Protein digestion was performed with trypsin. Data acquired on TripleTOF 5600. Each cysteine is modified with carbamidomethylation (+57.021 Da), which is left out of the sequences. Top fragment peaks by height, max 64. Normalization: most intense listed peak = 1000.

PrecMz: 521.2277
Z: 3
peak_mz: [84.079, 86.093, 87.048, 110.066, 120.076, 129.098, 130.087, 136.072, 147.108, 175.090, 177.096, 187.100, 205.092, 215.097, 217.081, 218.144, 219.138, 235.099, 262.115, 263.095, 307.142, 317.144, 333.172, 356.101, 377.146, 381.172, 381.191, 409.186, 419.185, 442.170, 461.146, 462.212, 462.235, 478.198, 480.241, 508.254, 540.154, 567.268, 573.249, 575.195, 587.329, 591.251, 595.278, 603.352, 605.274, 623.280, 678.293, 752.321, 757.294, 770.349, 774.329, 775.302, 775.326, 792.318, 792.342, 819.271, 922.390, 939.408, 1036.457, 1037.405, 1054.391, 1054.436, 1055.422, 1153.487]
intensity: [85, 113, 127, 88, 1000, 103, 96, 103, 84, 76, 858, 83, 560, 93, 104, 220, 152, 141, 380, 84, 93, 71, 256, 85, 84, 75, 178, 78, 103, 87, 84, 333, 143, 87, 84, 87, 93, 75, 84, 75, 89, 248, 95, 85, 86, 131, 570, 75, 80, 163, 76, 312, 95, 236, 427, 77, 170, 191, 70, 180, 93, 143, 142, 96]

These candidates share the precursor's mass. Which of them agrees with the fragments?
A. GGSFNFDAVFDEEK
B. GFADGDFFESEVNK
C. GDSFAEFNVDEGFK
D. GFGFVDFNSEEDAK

GFGFVDFNSEEDAK (D). Series b and y, matched ions: 0 for A, 0 for B, 3 for C and 13 for D.

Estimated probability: 99%
Marked peaks: 333.17: y3 | 462.21: y4 | 591.25: y5 | 678.29: y6 | 792.34: y7 | 939.41: y8 | 1054.44: y9 | 1153.49: y10 | 262.12: b3 | 409.19: b4 | 508.25: b5 | 623.28: b6 | 770.35: b7 | 130.09: y1-NH3 | 573.25: y5-H2O | 774.33: y7-H2O | 775.30: y7-NH3 | 922.39: y8-NH3 | 1037.41: y9-NH3 | 605.27: b6-H2O | 381.19: a4 | 377.15: int DFN